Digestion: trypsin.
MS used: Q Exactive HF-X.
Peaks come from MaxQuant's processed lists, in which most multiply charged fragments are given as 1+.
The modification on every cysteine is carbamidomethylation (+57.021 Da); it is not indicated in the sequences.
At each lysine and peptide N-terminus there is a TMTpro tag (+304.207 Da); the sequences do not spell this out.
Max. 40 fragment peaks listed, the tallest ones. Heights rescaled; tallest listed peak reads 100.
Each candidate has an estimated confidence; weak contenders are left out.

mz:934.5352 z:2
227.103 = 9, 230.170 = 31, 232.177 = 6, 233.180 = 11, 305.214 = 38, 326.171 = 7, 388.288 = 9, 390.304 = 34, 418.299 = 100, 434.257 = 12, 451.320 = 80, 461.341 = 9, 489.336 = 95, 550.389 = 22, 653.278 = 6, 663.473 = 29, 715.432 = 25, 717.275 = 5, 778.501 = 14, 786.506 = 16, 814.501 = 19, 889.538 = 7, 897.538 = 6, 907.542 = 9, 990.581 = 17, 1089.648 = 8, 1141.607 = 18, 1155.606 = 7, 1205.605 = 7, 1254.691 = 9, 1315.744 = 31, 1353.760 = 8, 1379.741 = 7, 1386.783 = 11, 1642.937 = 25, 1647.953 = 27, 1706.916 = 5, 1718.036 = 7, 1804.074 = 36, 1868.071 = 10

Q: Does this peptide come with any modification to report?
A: Yes. To report: oxidation on M6.

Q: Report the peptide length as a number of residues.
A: 11 amino acid residues.

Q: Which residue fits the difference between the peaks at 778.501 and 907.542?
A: A residue mass of 129.043, that of glutamate (E), matches the observed gap of 129.041.

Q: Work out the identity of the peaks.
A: y1 +K = 451.320, y2 +V = 550.389, y3 +L = 663.473, y4 +D = 778.501, y5 +E = 907.542, y9 = 1379.741, b1 +L = 418.299, b2 +A = 489.336, b4 +PE = 715.432, b5 +V = 814.501, b8 +M(+15.99)ED = 1205.605, y5-H2O = 889.538, y6-CH4SO = 990.581, y7-CH4SO = 1089.648, y9-CH4SO = 1315.744, y10-CH4SO = 1386.783, b6-CH4SO = 897.538, b8-CH4SO = 1141.607, b9-CH4SO = 1254.691, b10-CH4SO = 1353.760, a1 = 390.304, a2 = 461.341, a5 = 786.506, precursor = 1868.071, int PE = 227.103, int PEV = 326.171, int PEVM(+15.99)ED = 717.275, intact tag = 305.214

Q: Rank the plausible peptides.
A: LAPEVM(+15.99)EDLVK, probability 0.99

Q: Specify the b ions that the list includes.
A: b1, b2, b4, b5 and b8.

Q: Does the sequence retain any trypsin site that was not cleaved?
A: None present.